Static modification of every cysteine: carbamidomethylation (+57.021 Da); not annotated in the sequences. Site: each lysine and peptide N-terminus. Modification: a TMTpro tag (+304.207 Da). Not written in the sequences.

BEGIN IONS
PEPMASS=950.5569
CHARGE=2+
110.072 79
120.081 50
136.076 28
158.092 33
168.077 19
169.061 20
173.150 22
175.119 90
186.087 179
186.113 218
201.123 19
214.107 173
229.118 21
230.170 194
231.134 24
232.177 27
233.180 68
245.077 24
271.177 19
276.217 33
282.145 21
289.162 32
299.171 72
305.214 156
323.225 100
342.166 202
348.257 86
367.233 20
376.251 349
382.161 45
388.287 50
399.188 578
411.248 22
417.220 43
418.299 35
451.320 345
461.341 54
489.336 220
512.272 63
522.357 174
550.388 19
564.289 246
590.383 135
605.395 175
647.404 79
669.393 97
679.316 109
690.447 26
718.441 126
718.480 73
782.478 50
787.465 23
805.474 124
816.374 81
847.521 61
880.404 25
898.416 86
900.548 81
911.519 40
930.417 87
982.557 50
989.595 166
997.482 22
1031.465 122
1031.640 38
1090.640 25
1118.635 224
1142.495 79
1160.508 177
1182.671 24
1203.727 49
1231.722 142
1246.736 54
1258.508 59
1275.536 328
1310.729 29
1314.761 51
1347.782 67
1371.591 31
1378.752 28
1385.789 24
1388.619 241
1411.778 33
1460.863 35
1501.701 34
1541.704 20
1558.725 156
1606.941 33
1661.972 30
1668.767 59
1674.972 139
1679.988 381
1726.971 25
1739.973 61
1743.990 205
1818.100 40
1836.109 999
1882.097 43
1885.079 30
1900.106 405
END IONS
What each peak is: 305.214 -> tag ion, 348.257 -> a1, 376.251 -> b1, 451.320 -> y1, 461.341 -> a2, 489.336 -> b2, 522.357 -> y2, 590.383 -> b3, 605.395 -> y3-CH4SO, 647.404 -> b4, 669.393 -> y3, 690.447 -> a5, 718.441 -> b5, 718.480 -> y4-CH4SO, 782.478 -> y4, 787.465 -> b6-H2O, 805.474 -> b6, 847.521 -> y5-CH4SO, 900.548 -> b7-H2O, 911.519 -> y5, 982.557 -> y6, 989.595 -> b8, 1031.640 -> y7-CH4SO, 1090.640 -> a9, 1118.635 -> b9, 1182.671 -> y8, 1203.727 -> a10, 1231.722 -> b10, 1246.736 -> y10-CH4SO, 1310.729 -> y10, 1314.761 -> b11-CH4SO, 1347.782 -> y11-CH4SO, 1378.752 -> b11, 1385.789 -> b12-CH4SO, 1411.778 -> y11, 1460.863 -> y12-CH4SO, 1900.106 -> precursor
Best match: AITGASLAEIM(ox)AK
ID confidence: near certain, 99%
Formula: C71[13C]14H148N16[15N]4O25S
Precursor mass error: -0.2 ppm
Matched intensity: 37%
Bond coverage: 12 of 12
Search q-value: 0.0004
Source protein: Large ribosomal subunit protein eL24 (RPL24, A0A9F2QWU8)
Residues: 81-93
Organism: Python bivittatus

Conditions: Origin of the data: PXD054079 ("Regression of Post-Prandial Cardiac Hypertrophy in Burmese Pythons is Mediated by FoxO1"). Material from Python bivittatus was analysed. Sample conditions: material: heart ventricle tissue; mixed: pooled feeding timepoints (TMT multiplex). Digestion enzyme: trypsin. What were the spectra measured on? Q Exactive HF-X. Fragment m/z values are singly charged equivalents where a charge could be assigned, and as recorded otherwise.